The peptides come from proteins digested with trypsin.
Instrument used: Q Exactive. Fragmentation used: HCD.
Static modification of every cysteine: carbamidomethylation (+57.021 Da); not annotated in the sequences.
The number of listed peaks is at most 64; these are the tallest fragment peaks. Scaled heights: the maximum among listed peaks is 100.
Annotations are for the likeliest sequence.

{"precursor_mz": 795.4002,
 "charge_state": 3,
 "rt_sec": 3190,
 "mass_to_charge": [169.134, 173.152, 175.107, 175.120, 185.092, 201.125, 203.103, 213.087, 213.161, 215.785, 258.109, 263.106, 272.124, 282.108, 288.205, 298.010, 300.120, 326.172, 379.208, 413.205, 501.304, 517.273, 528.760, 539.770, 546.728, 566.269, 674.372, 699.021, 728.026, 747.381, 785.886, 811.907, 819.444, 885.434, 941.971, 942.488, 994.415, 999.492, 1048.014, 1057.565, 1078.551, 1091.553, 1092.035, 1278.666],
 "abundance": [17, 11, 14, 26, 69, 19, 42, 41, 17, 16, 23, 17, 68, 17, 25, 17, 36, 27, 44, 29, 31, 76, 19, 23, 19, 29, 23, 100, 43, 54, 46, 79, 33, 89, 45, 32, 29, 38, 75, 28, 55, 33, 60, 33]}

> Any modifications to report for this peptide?
No reportable modification.

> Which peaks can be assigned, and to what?
885.43 y(17)++
811.91 y(16)++
517.27 y(5)
1048.01 y(20)++
185.09 b(2)-H2O
272.12 b(3)-H2O
1078.55 y(11)
747.38 y(15)++
941.97 y(18)++
728.03 y(21)+++
203.10 b(2)
213.09 int. PD
999.49 y(19)++
300.12 int. SPD
1091.55 y(21)++
1278.67 y(13)
819.44 y(8)
413.21 int. SPDL
326.17 int. PDL
175.12 y(1)
539.77 y(11)++
201.13 int. SL
282.11 int. SPD-H2O
175.11 a(2)

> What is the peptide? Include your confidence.
TTSPDLFESQSLTSASSKPSSAR
Probability: 99%